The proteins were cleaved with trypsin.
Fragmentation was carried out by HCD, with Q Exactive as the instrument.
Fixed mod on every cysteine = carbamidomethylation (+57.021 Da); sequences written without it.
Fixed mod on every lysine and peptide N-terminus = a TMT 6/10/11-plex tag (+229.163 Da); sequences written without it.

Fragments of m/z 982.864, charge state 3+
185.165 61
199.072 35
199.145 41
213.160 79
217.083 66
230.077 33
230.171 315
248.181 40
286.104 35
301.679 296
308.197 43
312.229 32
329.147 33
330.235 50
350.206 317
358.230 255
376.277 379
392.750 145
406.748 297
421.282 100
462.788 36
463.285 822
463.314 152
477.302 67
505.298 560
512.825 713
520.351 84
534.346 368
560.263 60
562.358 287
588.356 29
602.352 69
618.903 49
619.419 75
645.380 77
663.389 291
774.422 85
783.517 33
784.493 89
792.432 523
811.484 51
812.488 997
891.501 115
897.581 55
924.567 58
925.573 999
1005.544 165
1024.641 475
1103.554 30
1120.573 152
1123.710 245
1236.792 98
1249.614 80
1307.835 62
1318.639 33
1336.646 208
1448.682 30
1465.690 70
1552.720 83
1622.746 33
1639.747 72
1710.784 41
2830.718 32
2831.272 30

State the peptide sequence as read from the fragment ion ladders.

The precursor ion (m/z 982.864, charge 3+) has a neutral mass of 2945.570 Da.

y series, reading in from the C-terminus, initial value water plus a proton (19.018):
y1 376.277: +357.259 = K(+229.16)
y3 534.346: +158.069 = perhaps A + S, or G + T (order unknown)
y4 663.389: +129.043 = E
y5 792.432: +129.043 = E
y6 891.501: +99.069 = V
y7 1005.544: +114.043 = N
y8 1120.573: +115.029 = D
y9 1249.614: +129.041 = E
y10 1336.646: +87.032 = S
y11 1465.690: +129.044 = E
y12 1552.720: +87.030 = S
y13 1639.747: +87.027 = S
y14 1710.784: +71.037 = A
Final y -> MH+: 1235.79 = an unassigned stretch

With a proton (1.007) as the starting point, the b ladder from the N-terminus reads:
b1 358.230: +357.223 = Q with the terminal +229.16
b2 505.298: +147.068 = F
b3 602.352: +97.054 = P
b5 812.488: +210.136 = perhaps L/I + P (order unknown)
b6 925.573: +113.085 = L/I
b7 1024.641: +99.068 = V
b8 1123.710: +99.069 = V
b9 1236.792: +113.082 = L/I
b10 1307.835: +71.043 = A

That gives QFP[210.136 Da]LVVLASSESEDNVEE[158.069 Da]K; these steps do not settle the rest. L = Leu or Ile.

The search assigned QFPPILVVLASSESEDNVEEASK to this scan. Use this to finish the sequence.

- PI: calculated 210.137, observed 210.136
- AS: calculated 158.069, observed 158.069
Total: 2945.564 Da calculated, 2945.570 Da from the precursor.

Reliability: very high
Fragment matches: b6 = 925.573 | b5 = 812.488 | b2 = 505.298 | y5 = 792.432 | b7 = 1024.641 | y1 = 376.277 | y3 = 534.346 | whole tag = 230.171 | y4 = 663.389 | b1 = 358.230 | b8 = 1123.710 | y10 = 1336.646 | y7 = 1005.544 | y8 = 1120.573 | y6 = 891.501 | int(PPIL) = 421.282 | b9 = 1236.792 | a5 = 784.493 | y5-H2O = 774.422 | int(PPILV) = 520.351 | y12 = 1552.720 | y9 = 1249.614 | int(LV) = 213.160 | y4-H2O = 645.380 | int(PPILVV) = 619.419 | y13 = 1639.747 | y11 = 1465.690 | b3 = 602.352 | a2 = 477.302 | int(SE) = 217.083 | b10 = 1307.835 | int(LV-CO) = 185.165 | a6 = 897.581 | a1 = 330.235 | int(PPI) = 308.197 | y14 = 1710.784 | int(VV) = 199.145 | int(SE-H2O) = 199.072 | int(DNV) = 329.147 | y10-H2O = 1318.639 | int(DN) = 230.077 | int(LVV) = 312.229 | y8-NH3 = 1103.554